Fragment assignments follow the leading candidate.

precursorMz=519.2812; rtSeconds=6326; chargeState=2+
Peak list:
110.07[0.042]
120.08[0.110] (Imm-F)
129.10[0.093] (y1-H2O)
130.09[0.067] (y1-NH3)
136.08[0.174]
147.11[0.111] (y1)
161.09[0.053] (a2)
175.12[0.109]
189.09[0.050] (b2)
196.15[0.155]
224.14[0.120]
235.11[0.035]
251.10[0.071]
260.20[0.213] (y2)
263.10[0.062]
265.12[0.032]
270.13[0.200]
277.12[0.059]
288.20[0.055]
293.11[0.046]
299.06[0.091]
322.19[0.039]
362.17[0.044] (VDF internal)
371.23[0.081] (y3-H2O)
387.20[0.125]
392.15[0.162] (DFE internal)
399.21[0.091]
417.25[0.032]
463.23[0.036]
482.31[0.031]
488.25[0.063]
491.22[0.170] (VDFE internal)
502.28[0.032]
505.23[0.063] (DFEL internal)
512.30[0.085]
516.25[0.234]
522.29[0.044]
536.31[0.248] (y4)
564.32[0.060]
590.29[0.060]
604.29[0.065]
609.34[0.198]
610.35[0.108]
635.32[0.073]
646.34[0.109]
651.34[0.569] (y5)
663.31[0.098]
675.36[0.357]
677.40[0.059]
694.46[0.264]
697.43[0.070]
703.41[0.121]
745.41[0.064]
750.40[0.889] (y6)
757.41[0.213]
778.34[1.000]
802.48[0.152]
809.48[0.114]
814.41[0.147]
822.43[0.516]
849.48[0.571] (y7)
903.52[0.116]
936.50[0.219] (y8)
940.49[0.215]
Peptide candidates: {"TSVVDFELK": "99%"}
Modifications: none
Share of listed intensity explained: 37%
Observed mass: 1036.548 Da
Residues whose order the peaks leave open: F6-E7

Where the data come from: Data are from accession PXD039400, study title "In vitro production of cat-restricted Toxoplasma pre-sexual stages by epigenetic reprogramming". Species listed for the study: Homo sapiens and Toxoplasma gondii RH. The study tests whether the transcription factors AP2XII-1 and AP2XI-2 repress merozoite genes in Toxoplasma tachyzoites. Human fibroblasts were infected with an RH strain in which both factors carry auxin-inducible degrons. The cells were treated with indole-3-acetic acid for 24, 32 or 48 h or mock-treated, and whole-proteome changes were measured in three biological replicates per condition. Experimental condition: strain: RH AP2XII-1 mAID / AP2XI-2 mAID; material: infected human foreskin fibroblast cells; genotype: AP2XII-1 and AP2XI-2 conditional double knockdown (auxin-inducible degron); treatment: indole-3-acetic acid (AP2 depletion); time: 48 h; medium: DMEM with 10% fetal bovine serum. Enzyme used for proteolysis: trypsin. The experiment used Q Exactive HF as its mass spectrometer.